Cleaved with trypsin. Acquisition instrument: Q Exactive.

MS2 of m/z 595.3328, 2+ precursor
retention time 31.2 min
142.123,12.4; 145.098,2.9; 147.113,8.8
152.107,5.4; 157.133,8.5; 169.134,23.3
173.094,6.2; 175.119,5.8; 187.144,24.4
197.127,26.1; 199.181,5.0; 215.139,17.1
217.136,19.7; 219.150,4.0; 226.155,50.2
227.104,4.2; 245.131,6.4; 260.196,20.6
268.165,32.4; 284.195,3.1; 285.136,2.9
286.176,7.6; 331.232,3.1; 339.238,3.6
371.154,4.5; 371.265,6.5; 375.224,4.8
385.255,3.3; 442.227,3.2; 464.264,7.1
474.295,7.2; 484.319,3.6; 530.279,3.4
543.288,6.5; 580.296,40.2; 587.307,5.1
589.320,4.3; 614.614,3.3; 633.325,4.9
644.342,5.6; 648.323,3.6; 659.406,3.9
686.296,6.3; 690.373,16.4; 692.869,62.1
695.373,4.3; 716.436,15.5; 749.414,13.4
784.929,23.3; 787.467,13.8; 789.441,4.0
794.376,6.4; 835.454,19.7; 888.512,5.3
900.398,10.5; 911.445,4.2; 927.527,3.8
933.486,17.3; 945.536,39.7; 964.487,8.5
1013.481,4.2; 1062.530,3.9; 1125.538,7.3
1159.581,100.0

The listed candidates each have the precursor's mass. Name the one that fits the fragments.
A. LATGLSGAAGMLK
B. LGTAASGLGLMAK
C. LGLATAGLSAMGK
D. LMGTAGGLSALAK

D, which is LMGTAGGLSALAK.

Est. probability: 98%
Assignments: 147.113 = y1 | 217.136 = a2 | 245.131 = b2 | 331.232 = y3 | 464.264 = y11-18^2+ | 530.279 = y12-17^2+ | 659.406 = y7 | 716.436 = y8 | 787.467 = y9 | 888.512 = y10 | 927.527 = y11-18 | 945.536 = y11